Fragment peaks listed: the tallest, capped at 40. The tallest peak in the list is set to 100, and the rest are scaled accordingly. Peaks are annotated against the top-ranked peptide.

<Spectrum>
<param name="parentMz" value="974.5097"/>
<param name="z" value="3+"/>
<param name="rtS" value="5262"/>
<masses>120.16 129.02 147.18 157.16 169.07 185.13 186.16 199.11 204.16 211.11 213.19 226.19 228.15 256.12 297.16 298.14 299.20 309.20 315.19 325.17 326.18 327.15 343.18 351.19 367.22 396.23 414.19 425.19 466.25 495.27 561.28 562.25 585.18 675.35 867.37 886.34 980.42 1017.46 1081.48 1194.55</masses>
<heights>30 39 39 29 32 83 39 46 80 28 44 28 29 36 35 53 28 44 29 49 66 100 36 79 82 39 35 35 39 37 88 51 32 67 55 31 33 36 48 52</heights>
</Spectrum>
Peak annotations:
561.28  y5
185.13  b2
204.16  y2
351.19  y3
675.35  y6
325.17  b4-18
1081.48  y20(2+)
147.18  y1
256.12  b3
343.18  b4
1017.46  b10
120.16  imm. F
315.19  a4
228.15  a3
157.16  a2
Match: LAASLFASK(cam)APQATGESLDM(ox)AINPIFGK
Estimated probability: 40%
Alternative assignments: nothing close
Neutral mass: 2920.507 Da

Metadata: The biological source of the sample is Salmonella phage SPN3US. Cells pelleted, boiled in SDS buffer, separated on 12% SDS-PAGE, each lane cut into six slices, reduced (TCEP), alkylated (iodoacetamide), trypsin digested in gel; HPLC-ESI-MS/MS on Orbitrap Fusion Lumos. Proteolytic enzyme: trypsin. Instrument of acquisition: Orbitrap Fusion Lumos. Low-resolution MS/MS; allow 0.5 m/z on fragment masses.